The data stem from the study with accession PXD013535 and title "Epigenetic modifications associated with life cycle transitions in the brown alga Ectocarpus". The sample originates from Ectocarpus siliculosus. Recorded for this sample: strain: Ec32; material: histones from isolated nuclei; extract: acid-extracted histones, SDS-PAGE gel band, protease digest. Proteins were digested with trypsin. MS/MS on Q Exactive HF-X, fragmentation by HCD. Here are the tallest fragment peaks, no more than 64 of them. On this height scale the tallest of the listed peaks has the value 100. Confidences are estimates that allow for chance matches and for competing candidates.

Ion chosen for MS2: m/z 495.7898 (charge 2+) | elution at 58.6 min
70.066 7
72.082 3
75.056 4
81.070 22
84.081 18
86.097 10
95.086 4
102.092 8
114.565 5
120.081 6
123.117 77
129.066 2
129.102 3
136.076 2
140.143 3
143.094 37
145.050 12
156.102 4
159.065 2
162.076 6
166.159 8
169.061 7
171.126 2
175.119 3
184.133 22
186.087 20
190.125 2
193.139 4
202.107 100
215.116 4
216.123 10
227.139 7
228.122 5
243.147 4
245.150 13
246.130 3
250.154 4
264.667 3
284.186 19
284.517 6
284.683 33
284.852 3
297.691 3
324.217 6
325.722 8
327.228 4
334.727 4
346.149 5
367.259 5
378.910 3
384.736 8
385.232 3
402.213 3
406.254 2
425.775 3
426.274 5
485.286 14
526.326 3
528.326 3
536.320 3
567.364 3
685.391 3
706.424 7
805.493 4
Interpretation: GQVGLLFTR
Estimated confidence: very likely
Chemical formula: C45H75N13O12; Calculated monoisotopic mass: 989.5658 Da; Error: -0.8 ppm; Matched intensity: 10%; Backbone bonds with an ion: 4 of 8; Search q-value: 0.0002; Protein: Large ribosomal subunit protein uL10-like insertion domain-containing protein (Esi_0008_0075, D7G6X6); Position in protein: 99-107; Taxon: Ectocarpus siliculosus; Precursor neutral mass: 989.565 Da
Peak labels: 72.082 (imm V); 86.097 (imm L/I); 120.081 (imm F); 169.061 (b2-NH3); 175.119 (y1); 186.087 (b2); 536.320 (y4); 706.424 (y6); 805.493 (y7)